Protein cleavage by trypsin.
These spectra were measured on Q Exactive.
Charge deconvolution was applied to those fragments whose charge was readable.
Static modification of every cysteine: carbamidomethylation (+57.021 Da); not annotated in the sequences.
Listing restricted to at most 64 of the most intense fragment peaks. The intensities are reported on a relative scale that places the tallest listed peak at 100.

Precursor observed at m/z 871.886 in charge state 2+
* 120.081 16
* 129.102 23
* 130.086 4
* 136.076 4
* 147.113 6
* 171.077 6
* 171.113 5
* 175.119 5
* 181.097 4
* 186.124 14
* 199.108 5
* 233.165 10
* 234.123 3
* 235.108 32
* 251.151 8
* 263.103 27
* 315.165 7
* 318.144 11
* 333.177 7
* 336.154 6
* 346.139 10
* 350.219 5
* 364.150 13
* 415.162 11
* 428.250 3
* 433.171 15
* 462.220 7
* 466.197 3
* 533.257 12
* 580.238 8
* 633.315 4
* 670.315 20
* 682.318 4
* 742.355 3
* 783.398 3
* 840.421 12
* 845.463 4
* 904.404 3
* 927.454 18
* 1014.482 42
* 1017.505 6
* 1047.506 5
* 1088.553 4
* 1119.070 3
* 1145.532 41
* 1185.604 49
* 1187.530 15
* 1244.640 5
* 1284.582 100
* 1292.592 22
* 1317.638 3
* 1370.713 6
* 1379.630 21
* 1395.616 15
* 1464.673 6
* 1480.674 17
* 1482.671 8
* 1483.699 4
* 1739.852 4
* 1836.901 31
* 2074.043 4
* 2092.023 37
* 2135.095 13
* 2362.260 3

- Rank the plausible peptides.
  DFTSFMSSGIHAEGEK (confidence 99%)

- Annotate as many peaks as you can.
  {"1014.482": "y10", "1145.532": "y11", "235.108": "a2", "263.103": "b2", "129.102": "y1-H2O", "1292.592": "y12", "1379.630": "y13", "670.315": "y6", "927.454": "y9", "1480.674": "y14", "120.081": "F immonium", "433.171": "b4-H2O", "364.150": "b3", "840.421": "y8", "533.257": "y5", "346.139": "b3-H2O", "580.238": "b5-H2O", "251.151": "int. IH", "333.177": "y3", "462.220": "y4", "315.165": "y3-H2O", "147.113": "y1", "336.154": "a3", "171.113": "int. GI", "130.086": "y1-NH3", "783.398": "y7"}